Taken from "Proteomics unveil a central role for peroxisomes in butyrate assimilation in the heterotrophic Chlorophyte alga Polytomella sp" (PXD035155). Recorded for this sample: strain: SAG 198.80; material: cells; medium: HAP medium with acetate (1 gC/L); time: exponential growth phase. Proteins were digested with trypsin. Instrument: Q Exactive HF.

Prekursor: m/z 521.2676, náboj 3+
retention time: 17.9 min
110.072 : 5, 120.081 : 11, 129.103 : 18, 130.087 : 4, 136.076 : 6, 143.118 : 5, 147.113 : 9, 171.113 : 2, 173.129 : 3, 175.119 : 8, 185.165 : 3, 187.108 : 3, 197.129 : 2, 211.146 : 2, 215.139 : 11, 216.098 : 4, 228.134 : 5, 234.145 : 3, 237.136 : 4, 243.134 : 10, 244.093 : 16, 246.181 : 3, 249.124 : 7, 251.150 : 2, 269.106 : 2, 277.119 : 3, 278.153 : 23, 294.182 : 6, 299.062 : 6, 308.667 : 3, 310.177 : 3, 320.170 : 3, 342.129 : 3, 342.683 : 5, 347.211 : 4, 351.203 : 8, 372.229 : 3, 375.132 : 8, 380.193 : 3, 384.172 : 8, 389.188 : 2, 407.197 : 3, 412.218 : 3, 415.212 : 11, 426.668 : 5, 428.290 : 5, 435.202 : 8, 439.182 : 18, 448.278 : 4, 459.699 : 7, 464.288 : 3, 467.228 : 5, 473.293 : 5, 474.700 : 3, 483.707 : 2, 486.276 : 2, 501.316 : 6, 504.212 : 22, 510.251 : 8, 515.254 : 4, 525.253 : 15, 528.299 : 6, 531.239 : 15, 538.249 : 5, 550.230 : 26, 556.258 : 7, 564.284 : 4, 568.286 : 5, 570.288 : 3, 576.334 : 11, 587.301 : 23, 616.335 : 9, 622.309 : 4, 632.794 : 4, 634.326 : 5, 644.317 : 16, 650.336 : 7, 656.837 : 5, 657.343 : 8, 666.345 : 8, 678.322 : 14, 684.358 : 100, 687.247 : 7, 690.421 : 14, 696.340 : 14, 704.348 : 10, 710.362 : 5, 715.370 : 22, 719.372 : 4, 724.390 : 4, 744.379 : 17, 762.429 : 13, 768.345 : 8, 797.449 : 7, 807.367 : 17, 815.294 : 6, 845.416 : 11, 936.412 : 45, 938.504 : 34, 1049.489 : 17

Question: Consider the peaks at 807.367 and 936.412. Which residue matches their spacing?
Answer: The interval measures 129.045 and matches glutamate (E), residue mass 129.043.

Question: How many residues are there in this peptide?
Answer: The peptide has 13 residues.

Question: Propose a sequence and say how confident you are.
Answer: GLKDVLEEKDMER 0.99

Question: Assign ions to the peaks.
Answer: 143.118 (a2); 171.113 (b2); 175.119 (y1); 435.202 (y3); 459.699 (y7-H2O^2); 504.212 (internal-EKDM); 525.253 (y8^2); 550.230 (y4); 678.322 (y5); 696.340 (y11^2); 744.379 (y12-NH3^2); 807.367 (y6); 936.412 (y7); 1049.489 (y8)

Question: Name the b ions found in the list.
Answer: b2.